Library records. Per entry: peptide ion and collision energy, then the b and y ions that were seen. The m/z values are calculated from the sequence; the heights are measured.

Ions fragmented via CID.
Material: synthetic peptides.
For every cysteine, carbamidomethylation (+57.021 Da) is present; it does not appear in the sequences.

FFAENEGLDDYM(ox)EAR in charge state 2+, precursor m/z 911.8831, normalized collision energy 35
295.14|5 [b2] 366.18|6 [b3] 375.20|7 [y3] 458.18|4 [y7++] 495.22|7 [b4] 522.23|10 [y4] 607.75|2 [y10++] 609.27|4 [b5]
664.77|4 [y11++] 685.30|25 [y5] 729.30|6 [y12++] 738.31|14 [b6] 764.81|40 [y13++] 795.33|3 [b7] 800.32|33 [y6] 838.35|4 [y14++]
915.35|10 [y7] 1023.44|14 [b9] 1028.44|22 [y8] 1085.46|100 [y9] 1138.47|11 [b10] 1214.50|30 [y10] 1301.53|3 [b11] 1328.54|35 [y11]
1448.57|3 [b12] 1457.58|12 [y12] 1528.62|11 [y13] 1577.61|3 [b13] 1648.65|4 [b14]

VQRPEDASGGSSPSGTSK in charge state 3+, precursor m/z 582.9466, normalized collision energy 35
228.13|3 [b2] 234.14|5 [y2] 240.13|4 [y5++] 241.15|1 [b4++] 288.65|11 [y6++] 332.17|5 [y7++] 335.19|2 [y3] 363.18|5 [b6++]
375.69|4 [y8++] 384.24|8 [b3] 392.21|3 [y4] 398.70|24 [b7++] 404.20|3 [y9++] 432.71|20 [y10++] 442.22|53 [b8++] 470.73|29 [b9++]
476.22|22 [y11++] 479.25|5 [y5] 481.29|7 [b4] 499.24|25 [b10++] 511.74|8 [y12++] 542.75|49 [b11++] 569.25|23 [y13++] 576.30|100 [y6]
610.33|5 [b5] 634.80|3 [b13++] 663.33|41 [y7] 678.31|2 [b14++] 682.30|7 [y15++] 706.82|1 [b15++] 725.36|8 [b6] 750.36|28 [y8]
757.35|13 [b16++] 760.35|19 [y16++] 796.39|25 [b7] 800.86|6 [b17++] 807.38|29 [y9] 824.38|4 [y17++] 864.41|34 [y10] 883.43|24 [b8]
940.45|6 [b9] 951.44|8 [y11] 997.47|4 [b10] 1022.47|2 [y12] 1084.50|2 [b11] 1171.53|1 [b12]

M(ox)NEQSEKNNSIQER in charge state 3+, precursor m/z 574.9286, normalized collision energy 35
175.12|4 [y1] 216.61|6 [y3++] 262.09|20 [b2] 273.16|4 [y4++] 304.16|7 [y2] 373.69|15 [y6++] 391.13|24 [b3] 430.71|6 [y7++]
432.22|70 [y3] 489.20|11 [b8++] 494.76|28 [y8++] 519.19|17 [b4] 545.30|72 [y4] 546.22|52 [b9++] 559.28|19 [y9++] 589.74|15 [b10++]
602.80|65 [y10++] 606.22|6 [b5] 632.34|61 [y5] 646.28|6 [b11++] 666.83|96 [y11++] 710.31|4 [b12++] 731.35|100 [y12++] 735.26|11 [b6]
746.38|19 [y6] 788.37|33 [y13++] 860.42|13 [y7] 863.36|6 [b7] 977.40|4 [b8]

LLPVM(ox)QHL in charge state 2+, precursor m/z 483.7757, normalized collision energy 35
227.18|8 [b2] 370.69|100 [y6++] 418.23|5 [b7++] 427.23|4 [y7++] 740.38|26 [y6]

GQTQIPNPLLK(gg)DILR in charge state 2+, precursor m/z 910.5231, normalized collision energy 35
401.29|2 [y3] 415.19|1 [b4] 492.81|8 [y7++] 516.31|4 [y4] 528.28|9 [b5] 646.89|5 [y10++] 703.43|5 [y11++] 739.37|2 [b7]
758.45|9 [y5] 767.46|2 [y12++] 817.98|9 [y13++] 871.54|5 [y6] 882.01|1 [y14++] 949.51|1 [b9] 1062.59|2 [b10] 1081.67|10 [y8]
1195.72|2 [y9] 1292.77|100 [y10] 1304.73|2 [b11] 1405.85|6 [y11] 1419.76|1 [b12] 1533.91|1 [y12] 1645.93|2 [b14]

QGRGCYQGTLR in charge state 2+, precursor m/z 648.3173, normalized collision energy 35
288.20|17 [y2] 342.19|17 [b3] 446.27|58 [y4] 504.72|8 [b9++] 555.78|17 [y9++] 559.24|17 [b5] 574.33|75 [y5] 584.29|58 [y10++]
722.30|17 [b6] 737.39|50 [y6] 850.36|42 [b7] 897.42|17 [y7] 907.38|25 [b8] 954.45|100 [y8] 1008.43|25 [b9] 1121.52|75 [b10]

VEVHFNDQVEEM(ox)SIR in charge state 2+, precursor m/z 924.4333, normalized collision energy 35
375.24|3 [y3] 465.25|13 [b4] 522.27|5 [y4] 612.31|14 [b5] 651.31|9 [y5] 692.31|3 [y11++] 726.36|5 [b6] 737.32|3 [b12++]
760.84|65 [y12++] 780.36|15 [y6] 810.38|100 [y13++] 841.38|22 [b7] 874.90|5 [y14++] 879.42|15 [y7] 969.44|9 [b8] 1007.48|21 [y8]
1068.51|9 [b9] 1122.51|12 [y9] 1197.55|10 [b10] 1236.55|32 [y10] 1326.60|6 [b11] 1383.62|35 [y11] 1473.63|3 [b12] 1520.68|3 [y12]
1673.75|3 [b14]

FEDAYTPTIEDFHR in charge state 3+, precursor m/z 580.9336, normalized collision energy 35
277.12|13 [b2] 392.15|5 [b3] 459.25|1 [y3] 463.18|3 [b4] 507.75|11 [y8++] 558.28|15 [y9++] 574.27|2 [y4] 626.25|2 [b5]
639.81|18 [y10++] 675.33|12 [y11++] 703.32|3 [y5] 727.29|2 [b6] 732.84|100 [y12++] 797.36|8 [y13++] 1014.50|7 [y8]

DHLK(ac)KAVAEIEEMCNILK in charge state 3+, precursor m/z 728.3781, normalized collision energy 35
244.17|3 [y4++] 253.09|12 [b2] 260.20|13 [y2] 324.18|2 [y5++] 366.18|9 [b3] 368.21|4 [b6++] 373.28|6 [y3] 389.70|5 [y6++]
417.75|12 [b7++] 453.26|12 [b8++] 454.22|4 [y7++] 487.32|20 [y4] 517.79|35 [b9++] 518.74|19 [y8++] 536.28|17 [b4] 574.33|79 [b10++]
575.29|15 [y9++] 638.85|40 [b11++] 639.81|26 [y10++] 647.35|47 [y5] 664.38|12 [b5] 675.33|9 [y11++] 703.37|63 [b12++] 735.41|7 [b6]
760.38|5 [y13++] 768.89|15 [b13++] 778.40|44 [y6] 824.43|8 [y14++] 834.48|17 [b7] 848.91|15 [b14++] 905.52|16 [b8] 907.44|66 [y7]
909.48|30 [y15++] 962.47|72 [b16++] 966.02|46 [y16++] 1019.01|100 [b17++] 1034.56|21 [b9] 1036.48|79 [y8] 1147.65|7 [b10] 1149.56|22 [y9]
1276.69|2 [b11] 1278.61|7 [y10] 1349.64|8 [y11]